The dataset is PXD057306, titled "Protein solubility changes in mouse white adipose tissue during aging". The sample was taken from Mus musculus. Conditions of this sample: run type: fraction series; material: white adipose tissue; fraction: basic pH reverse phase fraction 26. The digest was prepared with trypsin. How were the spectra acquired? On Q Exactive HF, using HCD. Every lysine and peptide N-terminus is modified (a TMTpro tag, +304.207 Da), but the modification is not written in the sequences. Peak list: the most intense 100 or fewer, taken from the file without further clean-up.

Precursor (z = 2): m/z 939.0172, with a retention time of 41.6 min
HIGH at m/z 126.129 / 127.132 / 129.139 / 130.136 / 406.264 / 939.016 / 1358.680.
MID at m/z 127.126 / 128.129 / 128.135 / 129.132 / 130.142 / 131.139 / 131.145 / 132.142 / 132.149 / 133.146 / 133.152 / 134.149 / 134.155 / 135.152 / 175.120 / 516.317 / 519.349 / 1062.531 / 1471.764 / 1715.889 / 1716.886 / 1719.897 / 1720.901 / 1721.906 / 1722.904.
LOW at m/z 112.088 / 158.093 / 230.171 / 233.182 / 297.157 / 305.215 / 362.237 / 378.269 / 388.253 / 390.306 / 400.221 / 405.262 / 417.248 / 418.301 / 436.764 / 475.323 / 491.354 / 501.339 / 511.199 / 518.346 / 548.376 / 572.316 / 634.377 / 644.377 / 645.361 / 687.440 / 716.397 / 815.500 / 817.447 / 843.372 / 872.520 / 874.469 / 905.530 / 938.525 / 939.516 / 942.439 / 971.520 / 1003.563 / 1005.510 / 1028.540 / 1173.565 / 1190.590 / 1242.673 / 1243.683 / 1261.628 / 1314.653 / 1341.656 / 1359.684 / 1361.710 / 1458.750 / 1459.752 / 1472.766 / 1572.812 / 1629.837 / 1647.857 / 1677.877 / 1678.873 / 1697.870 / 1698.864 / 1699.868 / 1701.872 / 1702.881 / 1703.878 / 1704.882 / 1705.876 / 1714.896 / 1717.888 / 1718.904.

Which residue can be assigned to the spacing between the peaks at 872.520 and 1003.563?
The spacing of 131.043 matches methionine (M), whose residue mass is 131.040.

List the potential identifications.
TLPAQGMGTAEVLER (prob. 99%)

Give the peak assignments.
112.088 → R-NH3 immonium
126.129 → reporter ion
127.126 → reporter ion
127.132 → reporter ion
128.129 → reporter ion
128.135 → reporter ion
129.132 → reporter ion
129.139 → reporter ion
130.136 → reporter ion
130.142 → reporter ion
131.139 → reporter ion
131.145 → reporter ion
132.142 → reporter ion
132.149 → reporter ion
133.146 → reporter ion
133.152 → reporter ion
134.149 → reporter ion
134.155 → reporter ion
135.152 → reporter ion
158.093 → y1-NH3
175.120 → y1
297.157 → int. PAQ
305.215 → cleaved tag
378.269 → a1
400.221 → y3-NH3
406.264 → b1
417.248 → y3
491.354 → a2
501.339 → b2-H2O
516.317 → y4
519.349 → b2
645.361 → y5
687.440 → b4
716.397 → y6
815.500 → b5
817.447 → y7
872.520 → b6
874.469 → y8
939.016 → precursor²⁺
939.516 → precursor²⁺ iso1
1003.563 → b7
1005.510 → y9
1062.531 → y10
1173.565 → y11-NH3
1190.590 → y11
1261.628 → y12
1341.656 → y13-NH3
1358.680 → y13
1359.684 → y13 iso1
1361.710 → b11
1471.764 → y14
1472.766 → y14 iso1